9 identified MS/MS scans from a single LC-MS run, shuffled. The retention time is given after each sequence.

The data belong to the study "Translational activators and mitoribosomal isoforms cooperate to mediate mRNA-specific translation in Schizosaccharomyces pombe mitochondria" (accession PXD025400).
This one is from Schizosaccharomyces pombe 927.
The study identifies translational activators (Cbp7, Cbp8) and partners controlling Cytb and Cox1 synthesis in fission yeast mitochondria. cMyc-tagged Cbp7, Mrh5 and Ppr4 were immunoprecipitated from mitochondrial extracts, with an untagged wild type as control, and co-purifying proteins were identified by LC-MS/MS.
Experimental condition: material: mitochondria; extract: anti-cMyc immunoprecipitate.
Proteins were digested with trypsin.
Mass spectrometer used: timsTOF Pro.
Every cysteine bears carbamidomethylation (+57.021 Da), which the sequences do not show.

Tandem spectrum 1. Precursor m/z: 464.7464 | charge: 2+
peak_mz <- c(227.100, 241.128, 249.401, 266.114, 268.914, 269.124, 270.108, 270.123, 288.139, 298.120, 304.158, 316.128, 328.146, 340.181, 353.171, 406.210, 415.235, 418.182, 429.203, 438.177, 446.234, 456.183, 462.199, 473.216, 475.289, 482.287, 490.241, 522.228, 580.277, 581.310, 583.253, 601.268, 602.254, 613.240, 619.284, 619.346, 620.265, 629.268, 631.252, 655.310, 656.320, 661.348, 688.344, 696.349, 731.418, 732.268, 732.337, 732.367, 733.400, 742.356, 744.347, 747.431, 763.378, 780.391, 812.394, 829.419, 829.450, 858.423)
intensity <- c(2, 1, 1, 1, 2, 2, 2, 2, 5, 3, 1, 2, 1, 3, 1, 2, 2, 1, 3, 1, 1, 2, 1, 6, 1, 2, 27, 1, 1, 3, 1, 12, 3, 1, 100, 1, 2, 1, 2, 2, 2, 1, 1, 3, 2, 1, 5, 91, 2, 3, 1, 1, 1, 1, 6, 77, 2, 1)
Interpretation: VPIEWER
Estimated probability: 0.99
Peak annotations: {"int(EW-H2O)": 298.120, "y2": 304.158, "int(EW)": 316.128, "y6-H2O++": 406.210, "y3-NH3": 473.216, "y3": 490.241, "y4-H2O": 601.268, "y4-NH3": 602.254, "y4": 619.284, "int(PIEWE)": 655.310, "y5": 732.367, "y6-NH3": 812.394, "y6": 829.419}
tR = 54.2 min

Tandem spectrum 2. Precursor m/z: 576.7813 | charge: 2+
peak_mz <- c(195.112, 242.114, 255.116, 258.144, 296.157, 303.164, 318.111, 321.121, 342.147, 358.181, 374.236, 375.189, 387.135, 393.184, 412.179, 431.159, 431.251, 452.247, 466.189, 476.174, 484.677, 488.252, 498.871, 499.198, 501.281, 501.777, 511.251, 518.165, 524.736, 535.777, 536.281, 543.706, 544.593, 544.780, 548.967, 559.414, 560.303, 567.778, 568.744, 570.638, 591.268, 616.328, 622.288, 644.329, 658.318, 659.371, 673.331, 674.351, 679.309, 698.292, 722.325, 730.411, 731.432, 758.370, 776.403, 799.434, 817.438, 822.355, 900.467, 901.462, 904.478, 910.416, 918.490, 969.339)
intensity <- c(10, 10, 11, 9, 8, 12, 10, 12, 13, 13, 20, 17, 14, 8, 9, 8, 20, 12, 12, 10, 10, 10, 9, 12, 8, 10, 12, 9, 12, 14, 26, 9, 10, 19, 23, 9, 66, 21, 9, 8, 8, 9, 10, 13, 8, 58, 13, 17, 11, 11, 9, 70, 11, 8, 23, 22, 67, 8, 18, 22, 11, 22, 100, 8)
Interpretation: SM(ox)TSAVEGVQK
Estimated probability: 0.99
Peak annotations: {"y2-NH3": 258.144, "b3-H2O": 318.111, "y3": 374.236, "b5-H2O": 476.174, "precursor-CH4SO++": 544.780, "y5": 560.303, "precursor-H2O++": 567.778, "y6": 659.371, "y7": 730.411, "y8-H2O": 799.434, "y8": 817.438, "y9-H2O": 900.467, "y9-NH3": 901.462, "y9": 918.490}
tR = 30.8 min

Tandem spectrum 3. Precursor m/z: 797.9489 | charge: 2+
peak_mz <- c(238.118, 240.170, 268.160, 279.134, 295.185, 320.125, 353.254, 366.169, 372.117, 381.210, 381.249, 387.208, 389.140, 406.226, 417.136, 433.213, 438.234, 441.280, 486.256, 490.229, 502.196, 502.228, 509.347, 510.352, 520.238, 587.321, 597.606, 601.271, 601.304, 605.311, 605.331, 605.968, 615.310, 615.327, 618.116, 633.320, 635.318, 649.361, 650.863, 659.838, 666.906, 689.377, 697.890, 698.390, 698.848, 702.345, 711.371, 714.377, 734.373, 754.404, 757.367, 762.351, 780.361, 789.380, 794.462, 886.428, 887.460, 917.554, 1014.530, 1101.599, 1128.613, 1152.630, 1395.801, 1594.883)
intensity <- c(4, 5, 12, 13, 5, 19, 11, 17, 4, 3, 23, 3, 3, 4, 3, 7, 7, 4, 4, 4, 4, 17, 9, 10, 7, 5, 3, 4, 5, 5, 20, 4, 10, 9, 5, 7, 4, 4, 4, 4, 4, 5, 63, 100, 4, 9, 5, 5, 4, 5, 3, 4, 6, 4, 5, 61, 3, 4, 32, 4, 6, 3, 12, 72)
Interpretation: SIPGLLKPSTYGSFK
Estimated probability: 0.99
Peak annotations: {"y3": 381.210, "int(IPGL)": 381.249, "y4": 438.234, "int(PGLLK)": 509.347, "y5": 601.304, "y12++": 649.361, "y13-NH3++": 689.377, "y13++": 697.890, "y13++ 13C": 698.390, "y6": 702.345, "y7": 789.380, "y8": 886.428, "y9": 1014.530, "precursor": 1594.883}
tR = 68.7 min

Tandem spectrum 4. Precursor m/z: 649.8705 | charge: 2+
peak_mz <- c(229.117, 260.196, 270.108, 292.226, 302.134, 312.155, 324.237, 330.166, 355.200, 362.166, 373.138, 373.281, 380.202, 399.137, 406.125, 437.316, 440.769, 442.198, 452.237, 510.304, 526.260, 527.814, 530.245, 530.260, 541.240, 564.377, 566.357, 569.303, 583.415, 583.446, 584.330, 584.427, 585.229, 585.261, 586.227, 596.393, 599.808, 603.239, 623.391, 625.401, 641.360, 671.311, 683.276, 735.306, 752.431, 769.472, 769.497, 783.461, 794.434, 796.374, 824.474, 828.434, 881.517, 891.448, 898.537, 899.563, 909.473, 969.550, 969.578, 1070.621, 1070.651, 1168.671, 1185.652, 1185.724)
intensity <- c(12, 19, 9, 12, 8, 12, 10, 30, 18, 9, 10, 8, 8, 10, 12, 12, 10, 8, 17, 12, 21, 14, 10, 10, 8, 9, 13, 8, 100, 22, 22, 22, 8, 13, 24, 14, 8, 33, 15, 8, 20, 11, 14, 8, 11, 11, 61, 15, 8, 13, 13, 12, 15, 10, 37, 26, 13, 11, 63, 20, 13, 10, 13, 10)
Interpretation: IDTAEWPLLLK
Estimated probability: 0.99
Peak annotations: {"b2": 229.117, "y2": 260.196, "int(TAE)": 302.134, "b3-H2O": 312.155, "b3": 330.166, "y3": 373.281, "y7-H2O++": 440.769, "int(WPLL)": 510.304, "b5": 530.245, "y5": 583.415, "y10-H2O++": 584.330, "precursor-NH3++": 641.360, "y6": 769.497, "y7-NH3": 881.517, "y7": 898.537, "y8": 969.578, "y9": 1070.621, "y10": 1185.652}
tR = 89.6 min

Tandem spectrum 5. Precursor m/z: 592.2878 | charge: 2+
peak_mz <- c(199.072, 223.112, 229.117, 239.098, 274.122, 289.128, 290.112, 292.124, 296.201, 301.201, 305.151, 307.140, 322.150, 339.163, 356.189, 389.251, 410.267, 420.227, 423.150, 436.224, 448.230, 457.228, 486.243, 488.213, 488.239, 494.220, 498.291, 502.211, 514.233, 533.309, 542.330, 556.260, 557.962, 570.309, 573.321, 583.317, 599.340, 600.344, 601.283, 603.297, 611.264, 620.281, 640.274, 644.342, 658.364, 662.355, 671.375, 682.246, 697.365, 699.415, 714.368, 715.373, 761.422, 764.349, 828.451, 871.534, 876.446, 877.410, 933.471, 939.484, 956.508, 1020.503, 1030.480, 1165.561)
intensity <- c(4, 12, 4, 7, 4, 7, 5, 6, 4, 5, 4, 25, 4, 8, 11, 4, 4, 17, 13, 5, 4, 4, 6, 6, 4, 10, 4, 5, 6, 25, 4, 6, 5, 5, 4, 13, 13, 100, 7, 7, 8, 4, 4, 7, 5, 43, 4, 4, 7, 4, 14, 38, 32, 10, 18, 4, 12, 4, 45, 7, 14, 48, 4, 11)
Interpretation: YSGDVELLCK
Estimated probability: 0.99
Peak annotations: {"b3-H2O": 290.112, "y2": 307.140, "y3": 420.227, "b4": 423.150, "int(DVEL)": 457.228, "y4": 533.309, "y5-H2O": 644.342, "y5": 662.355, "y6": 761.422, "b7": 764.349, "y7": 876.446, "y8": 933.471, "y9": 1020.503}
tR = 56.9 min

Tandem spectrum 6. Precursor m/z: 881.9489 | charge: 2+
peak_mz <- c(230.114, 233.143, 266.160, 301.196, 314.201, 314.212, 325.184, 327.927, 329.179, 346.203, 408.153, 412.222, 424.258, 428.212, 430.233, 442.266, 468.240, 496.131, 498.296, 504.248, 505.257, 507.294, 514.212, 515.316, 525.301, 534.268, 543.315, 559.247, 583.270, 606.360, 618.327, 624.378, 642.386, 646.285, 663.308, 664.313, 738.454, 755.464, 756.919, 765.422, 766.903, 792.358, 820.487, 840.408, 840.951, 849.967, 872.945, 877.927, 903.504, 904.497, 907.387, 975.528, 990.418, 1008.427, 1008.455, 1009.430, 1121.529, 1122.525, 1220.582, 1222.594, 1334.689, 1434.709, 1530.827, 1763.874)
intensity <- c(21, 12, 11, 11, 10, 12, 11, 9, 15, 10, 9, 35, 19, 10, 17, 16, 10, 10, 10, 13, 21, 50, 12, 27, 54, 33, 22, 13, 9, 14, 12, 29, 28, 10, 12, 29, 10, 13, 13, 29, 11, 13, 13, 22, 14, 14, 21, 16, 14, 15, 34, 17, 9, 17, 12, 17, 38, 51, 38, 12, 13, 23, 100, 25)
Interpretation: SLGATIVITDEELMDR
Estimated probability: 0.99
Peak annotations: {"int(GAT)": 230.114, "b4": 329.179, "b5-H2O": 412.222, "b5": 430.233, "a6": 515.316, "b6-H2O": 525.301, "y4": 534.268, "b6": 543.315, "b7-H2O": 624.378, "b7": 642.386, "y5-NH3": 646.285, "y5": 663.308, "b8": 755.464, "y6": 792.358, "precursor-H2O++": 872.945, "y7": 907.387, "y8-H2O": 990.418, "y8": 1008.427, "y8 13C": 1009.430, "y9": 1121.529, "y9 13C": 1122.525, "y10": 1220.582, "y12": 1434.709}
tR = 88.1 min

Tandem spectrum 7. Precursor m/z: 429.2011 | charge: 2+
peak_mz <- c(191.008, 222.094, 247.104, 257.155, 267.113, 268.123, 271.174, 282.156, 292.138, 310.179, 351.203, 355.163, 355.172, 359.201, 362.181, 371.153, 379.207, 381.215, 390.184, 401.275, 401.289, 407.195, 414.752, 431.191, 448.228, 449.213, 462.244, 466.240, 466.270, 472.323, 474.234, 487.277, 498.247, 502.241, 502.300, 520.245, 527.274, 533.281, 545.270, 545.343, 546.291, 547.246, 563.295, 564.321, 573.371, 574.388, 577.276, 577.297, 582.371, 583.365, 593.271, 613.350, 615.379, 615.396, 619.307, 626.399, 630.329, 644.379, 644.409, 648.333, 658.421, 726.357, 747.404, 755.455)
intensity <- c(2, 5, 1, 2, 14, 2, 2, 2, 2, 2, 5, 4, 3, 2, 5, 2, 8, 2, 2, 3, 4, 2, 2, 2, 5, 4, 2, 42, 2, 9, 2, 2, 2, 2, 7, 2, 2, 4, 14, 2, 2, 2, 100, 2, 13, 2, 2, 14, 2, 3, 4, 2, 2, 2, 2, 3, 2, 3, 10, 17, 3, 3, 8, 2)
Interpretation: MYPSFGR
Estimated probability: 0.99
Peak annotations: {"a2": 267.113, "y6-NH3++": 355.172, "y3-NH3": 362.181, "y3": 379.207, "y4-H2O": 448.228, "y4-NH3": 449.213, "y4": 466.240, "y5": 563.295, "y6": 726.357}
tR = 49.2 min

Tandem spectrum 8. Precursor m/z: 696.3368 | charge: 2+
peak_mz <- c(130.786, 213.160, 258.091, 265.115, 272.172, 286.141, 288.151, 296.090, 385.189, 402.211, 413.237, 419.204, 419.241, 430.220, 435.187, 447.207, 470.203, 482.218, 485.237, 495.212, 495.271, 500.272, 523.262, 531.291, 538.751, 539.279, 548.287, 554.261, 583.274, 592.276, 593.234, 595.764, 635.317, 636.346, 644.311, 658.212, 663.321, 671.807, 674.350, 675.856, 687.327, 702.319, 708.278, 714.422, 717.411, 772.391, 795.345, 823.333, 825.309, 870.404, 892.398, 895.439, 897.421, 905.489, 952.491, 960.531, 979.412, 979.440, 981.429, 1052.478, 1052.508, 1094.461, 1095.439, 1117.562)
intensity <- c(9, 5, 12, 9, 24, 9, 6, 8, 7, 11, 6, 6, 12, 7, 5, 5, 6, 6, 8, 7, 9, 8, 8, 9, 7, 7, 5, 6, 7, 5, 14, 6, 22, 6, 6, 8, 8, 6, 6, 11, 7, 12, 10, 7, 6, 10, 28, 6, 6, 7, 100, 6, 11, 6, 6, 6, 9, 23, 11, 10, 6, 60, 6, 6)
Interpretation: ALIDSPCSEFPR
Estimated probability: 0.99
Peak annotations: {"int(PC)": 258.091, "y2": 272.172, "y3-NH3": 402.211, "b4": 413.237, "y3": 419.241, "b5": 500.272, "y4": 548.287, "y10-NH3++": 595.764, "y5": 635.317, "precursor-H2O++": 687.327, "y6": 795.345, "y7": 892.398, "y8": 979.440, "y9": 1094.461}
tR = 65.5 min

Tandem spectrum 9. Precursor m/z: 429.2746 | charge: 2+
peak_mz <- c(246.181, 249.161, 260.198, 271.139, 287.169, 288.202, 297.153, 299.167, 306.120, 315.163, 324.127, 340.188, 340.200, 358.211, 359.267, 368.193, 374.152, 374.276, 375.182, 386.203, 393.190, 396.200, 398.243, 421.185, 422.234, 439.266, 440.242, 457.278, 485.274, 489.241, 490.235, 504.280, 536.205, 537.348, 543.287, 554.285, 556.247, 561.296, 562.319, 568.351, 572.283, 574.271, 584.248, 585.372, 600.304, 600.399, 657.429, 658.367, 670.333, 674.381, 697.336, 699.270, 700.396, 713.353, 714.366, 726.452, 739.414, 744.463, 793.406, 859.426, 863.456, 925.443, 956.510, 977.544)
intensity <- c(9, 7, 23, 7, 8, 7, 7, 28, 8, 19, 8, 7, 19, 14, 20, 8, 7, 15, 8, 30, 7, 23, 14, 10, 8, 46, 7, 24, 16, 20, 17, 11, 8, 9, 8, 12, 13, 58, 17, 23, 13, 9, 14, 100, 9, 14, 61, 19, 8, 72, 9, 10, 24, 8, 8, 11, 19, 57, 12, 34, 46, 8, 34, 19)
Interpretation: LSGGIAVIK
Estimated probability: 0.98
Peak annotations: {"y2": 260.198, "a4": 287.169, "b4-H2O": 297.153, "b4": 315.163, "y3": 359.267, "y6": 600.399, "y7": 657.429, "y8-H2O": 726.452, "y8": 744.463}
tR = 54.1 min